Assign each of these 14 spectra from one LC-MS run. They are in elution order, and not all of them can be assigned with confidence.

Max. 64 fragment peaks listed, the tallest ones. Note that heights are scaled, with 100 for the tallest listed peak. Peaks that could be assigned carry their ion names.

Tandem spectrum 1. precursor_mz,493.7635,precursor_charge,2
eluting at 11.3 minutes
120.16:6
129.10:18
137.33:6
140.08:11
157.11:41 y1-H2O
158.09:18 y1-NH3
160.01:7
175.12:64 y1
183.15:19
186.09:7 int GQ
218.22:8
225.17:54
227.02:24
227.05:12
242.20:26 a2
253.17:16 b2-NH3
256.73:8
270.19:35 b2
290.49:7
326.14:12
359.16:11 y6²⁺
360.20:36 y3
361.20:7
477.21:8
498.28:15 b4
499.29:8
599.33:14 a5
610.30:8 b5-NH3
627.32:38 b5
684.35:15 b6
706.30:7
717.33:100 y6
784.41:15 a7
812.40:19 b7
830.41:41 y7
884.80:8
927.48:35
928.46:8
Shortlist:
1. RIPMEGQR - 99%
Modifications: none

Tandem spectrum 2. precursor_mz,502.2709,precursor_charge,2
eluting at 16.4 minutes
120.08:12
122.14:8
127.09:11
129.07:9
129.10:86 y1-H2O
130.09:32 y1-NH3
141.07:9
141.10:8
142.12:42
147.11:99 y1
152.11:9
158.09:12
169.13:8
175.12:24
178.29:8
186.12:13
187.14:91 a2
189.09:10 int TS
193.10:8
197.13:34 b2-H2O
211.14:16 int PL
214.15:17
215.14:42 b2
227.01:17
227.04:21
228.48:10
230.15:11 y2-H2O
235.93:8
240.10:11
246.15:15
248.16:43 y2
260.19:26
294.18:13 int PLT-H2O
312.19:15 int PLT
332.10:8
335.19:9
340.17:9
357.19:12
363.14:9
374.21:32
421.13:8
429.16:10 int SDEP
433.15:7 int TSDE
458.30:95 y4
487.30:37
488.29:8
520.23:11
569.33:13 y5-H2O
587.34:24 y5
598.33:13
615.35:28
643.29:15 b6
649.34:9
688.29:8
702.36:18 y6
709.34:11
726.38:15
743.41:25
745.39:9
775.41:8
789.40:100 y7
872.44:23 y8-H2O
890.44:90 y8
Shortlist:
1. ITSDEPLTK - 99%
Modifications: none

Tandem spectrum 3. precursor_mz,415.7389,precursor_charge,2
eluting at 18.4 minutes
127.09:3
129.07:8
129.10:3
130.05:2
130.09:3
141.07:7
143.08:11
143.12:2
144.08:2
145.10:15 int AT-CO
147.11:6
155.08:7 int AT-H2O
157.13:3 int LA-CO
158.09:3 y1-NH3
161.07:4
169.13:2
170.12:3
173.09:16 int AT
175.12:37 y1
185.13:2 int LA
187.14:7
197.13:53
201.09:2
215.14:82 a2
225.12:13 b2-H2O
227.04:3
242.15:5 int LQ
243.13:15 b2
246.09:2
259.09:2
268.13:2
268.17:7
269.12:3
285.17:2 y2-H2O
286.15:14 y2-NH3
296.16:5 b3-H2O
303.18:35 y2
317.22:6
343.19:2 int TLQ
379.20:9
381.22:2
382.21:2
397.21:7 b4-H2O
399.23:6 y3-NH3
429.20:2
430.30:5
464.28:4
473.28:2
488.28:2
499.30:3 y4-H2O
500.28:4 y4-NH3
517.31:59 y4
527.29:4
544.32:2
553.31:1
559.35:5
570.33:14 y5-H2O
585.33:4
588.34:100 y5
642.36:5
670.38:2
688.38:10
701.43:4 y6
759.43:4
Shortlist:
1. ELATLQR - 99%
Modifications: none
Further peaks fit a co-eluting peptide: AAEEIGIK (2+, m/z 415.73): 143.08 is b2, 147.11 is y1, 317.22 is y3, 430.30 is y4, 559.35 is y5, 688.38 is y6, 759.43 is y7

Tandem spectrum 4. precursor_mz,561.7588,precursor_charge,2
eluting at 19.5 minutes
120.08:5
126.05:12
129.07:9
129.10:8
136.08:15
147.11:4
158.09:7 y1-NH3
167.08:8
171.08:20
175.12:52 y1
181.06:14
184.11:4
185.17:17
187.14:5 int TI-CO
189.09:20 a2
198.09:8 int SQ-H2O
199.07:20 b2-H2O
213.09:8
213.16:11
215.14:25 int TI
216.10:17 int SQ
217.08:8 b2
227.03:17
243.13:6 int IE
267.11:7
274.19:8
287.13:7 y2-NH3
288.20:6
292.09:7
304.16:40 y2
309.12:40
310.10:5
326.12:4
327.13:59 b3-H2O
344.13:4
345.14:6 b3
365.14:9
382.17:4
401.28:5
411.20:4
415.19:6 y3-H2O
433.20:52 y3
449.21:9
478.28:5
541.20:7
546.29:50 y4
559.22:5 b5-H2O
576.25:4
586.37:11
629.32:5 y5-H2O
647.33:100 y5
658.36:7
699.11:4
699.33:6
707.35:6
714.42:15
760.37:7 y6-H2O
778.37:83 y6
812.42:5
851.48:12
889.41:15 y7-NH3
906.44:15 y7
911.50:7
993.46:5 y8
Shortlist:
1. ESQMTIEER - 99%
Modifications: none

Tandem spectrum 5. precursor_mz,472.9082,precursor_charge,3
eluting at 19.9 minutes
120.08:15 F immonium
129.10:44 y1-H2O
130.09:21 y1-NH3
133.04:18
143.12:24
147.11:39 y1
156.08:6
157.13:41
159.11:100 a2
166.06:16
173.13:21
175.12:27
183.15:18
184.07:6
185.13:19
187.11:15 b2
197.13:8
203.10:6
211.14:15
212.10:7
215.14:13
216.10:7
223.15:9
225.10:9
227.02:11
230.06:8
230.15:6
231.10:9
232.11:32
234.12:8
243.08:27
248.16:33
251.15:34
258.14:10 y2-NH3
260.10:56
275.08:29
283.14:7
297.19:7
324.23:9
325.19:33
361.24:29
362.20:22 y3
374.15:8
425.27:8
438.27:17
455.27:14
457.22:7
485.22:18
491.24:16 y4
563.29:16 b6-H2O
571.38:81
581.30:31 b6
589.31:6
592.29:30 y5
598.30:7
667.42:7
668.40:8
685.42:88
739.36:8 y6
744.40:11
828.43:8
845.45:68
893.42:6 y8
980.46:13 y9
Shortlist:
1. SVIHSGPFTESQK - 99%
Modifications: none
Further peaks fit a co-eluting peptide: VC[Carbamidomethyl]NPIITK (2+, m/z 472.77): 248.16 is y2, 260.10 is b2, 361.24 is y3, 374.15 is b3, 571.38 is y5, 685.42 is y6, 845.45 is y7

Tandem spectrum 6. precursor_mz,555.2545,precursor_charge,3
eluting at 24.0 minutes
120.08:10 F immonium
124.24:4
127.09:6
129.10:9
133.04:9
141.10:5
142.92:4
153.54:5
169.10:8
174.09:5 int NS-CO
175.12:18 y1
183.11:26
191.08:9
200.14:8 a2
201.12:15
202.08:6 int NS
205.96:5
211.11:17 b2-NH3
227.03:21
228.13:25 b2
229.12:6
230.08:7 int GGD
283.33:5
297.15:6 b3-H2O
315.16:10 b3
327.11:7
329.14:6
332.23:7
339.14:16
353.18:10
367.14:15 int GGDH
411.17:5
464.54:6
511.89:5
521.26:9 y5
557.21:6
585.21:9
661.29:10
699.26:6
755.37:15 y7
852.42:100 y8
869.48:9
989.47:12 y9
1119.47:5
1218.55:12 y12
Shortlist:
1. INSMGGDHPSFTSGTR - 99%
Modifications: none

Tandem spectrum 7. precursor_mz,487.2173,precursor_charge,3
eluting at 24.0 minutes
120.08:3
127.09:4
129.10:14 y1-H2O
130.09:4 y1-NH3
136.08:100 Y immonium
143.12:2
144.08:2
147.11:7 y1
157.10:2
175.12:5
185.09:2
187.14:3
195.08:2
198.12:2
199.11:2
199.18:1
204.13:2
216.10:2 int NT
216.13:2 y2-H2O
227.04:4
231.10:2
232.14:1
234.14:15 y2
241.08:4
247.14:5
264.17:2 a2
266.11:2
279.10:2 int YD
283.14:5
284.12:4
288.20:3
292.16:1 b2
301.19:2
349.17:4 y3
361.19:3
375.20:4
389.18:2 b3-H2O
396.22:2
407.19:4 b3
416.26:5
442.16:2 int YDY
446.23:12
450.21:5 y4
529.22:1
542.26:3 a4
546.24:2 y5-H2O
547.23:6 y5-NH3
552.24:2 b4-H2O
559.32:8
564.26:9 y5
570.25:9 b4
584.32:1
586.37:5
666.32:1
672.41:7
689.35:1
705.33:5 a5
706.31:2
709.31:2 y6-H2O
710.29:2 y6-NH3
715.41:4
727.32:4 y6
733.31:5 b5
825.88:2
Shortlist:
1. KYDYYYNTDSK - 99%
Modifications: none

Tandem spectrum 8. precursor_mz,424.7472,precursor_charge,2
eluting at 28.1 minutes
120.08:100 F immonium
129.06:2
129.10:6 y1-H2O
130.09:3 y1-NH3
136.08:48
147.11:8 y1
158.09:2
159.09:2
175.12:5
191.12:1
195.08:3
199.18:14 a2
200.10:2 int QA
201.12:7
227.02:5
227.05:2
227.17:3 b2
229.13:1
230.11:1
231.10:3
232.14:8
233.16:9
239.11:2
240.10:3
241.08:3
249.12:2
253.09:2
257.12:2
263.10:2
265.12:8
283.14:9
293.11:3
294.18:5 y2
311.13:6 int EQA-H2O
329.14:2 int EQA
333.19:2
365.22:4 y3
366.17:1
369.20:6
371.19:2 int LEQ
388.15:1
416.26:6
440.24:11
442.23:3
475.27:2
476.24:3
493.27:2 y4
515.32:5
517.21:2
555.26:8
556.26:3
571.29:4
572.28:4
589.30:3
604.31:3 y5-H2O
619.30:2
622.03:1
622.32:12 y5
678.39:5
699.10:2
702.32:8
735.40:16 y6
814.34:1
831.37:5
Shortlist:
1. ILEQAFK - 99%
Modifications: none
Further peaks fit a co-eluting peptide: FYEEFDAHGR (3+, m/z 424.19): 175.12 is y1, 232.14 is y2, 369.20 is y3, 440.24 is y4, 555.26 is y5, 702.32 is y6, 831.37 is y7

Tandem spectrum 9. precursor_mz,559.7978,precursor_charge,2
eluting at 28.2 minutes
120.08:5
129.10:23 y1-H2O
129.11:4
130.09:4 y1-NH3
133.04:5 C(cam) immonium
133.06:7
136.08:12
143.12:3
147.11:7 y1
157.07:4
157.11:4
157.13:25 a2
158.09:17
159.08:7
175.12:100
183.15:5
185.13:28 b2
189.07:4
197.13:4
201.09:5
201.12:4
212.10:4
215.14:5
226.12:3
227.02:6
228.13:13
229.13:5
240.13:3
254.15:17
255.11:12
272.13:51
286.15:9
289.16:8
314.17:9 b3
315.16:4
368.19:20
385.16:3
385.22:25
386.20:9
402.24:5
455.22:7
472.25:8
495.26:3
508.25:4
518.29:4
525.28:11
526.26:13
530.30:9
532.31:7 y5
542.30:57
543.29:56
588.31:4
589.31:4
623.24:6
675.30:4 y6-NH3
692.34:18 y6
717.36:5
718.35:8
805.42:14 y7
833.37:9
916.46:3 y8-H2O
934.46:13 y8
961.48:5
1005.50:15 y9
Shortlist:
1. IAELC[Carbamidomethyl]ANSIK - 99%
Modifications: carbamidomethylation on C5

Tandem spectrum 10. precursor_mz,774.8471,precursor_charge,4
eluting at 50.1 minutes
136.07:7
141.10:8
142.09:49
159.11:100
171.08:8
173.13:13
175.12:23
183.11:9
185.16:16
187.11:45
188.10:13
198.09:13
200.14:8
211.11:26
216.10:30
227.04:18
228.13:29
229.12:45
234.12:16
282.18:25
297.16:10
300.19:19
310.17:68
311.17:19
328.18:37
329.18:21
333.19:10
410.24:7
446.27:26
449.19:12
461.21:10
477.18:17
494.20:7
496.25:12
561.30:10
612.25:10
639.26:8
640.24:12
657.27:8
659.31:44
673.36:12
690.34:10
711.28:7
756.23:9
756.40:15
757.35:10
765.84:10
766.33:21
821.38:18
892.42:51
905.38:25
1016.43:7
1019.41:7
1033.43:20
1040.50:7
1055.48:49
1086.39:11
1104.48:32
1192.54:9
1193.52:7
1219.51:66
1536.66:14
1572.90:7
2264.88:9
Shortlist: no confident match

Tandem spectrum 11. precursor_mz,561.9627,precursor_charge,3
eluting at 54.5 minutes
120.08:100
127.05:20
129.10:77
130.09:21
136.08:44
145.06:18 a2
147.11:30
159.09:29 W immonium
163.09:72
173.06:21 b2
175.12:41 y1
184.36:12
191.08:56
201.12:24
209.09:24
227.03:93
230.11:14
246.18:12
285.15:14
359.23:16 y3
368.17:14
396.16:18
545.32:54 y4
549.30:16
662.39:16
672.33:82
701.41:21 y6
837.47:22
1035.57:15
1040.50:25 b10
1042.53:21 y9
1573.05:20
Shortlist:
1. GDLSLRPEDGVWALR - 90%
Modifications: none

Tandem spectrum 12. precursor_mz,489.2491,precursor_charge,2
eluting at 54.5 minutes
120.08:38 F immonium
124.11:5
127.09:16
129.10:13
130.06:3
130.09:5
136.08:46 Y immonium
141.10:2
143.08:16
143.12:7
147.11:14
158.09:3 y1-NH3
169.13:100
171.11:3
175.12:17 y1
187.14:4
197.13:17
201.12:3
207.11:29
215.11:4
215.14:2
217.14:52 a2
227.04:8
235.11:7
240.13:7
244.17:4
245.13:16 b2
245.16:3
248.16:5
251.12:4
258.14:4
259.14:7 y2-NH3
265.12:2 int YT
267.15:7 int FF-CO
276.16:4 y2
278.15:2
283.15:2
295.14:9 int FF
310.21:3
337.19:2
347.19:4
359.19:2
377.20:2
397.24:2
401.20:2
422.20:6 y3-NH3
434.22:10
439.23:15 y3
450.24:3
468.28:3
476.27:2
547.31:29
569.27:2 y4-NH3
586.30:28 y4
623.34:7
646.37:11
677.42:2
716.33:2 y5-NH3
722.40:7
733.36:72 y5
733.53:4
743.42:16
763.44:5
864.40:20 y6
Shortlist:
1. LMFFYTR - 99%
Modifications: none

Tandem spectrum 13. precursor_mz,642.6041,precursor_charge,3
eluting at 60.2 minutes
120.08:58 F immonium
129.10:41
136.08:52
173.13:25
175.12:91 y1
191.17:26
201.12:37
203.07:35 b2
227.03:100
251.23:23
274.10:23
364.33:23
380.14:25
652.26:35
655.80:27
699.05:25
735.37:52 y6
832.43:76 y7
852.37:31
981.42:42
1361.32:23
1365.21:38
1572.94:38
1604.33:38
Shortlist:
1. SDNEMC[Carbamidomethyl]ELDPGQFIDR - 90%
Modifications: carbamidomethylation on C6

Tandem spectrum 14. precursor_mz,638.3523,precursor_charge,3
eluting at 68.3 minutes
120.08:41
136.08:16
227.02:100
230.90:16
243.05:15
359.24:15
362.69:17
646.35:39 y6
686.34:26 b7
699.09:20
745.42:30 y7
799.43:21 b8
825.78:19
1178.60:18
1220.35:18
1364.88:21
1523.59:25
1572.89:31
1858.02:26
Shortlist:
1. DKNSLGAILQQVANLNSK - 60%
2. other - 40%

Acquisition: The sample derives from Homo sapiens. Conditions of this sample: strain: HepG2-NTCP-K7; material: cell extract; time: 5 min; extract: streptavidin bead pull-down, urea elution. The protease used was trypsin. The fragmentation method was HCD, and the measurements were made on Orbitrap Exploris 480.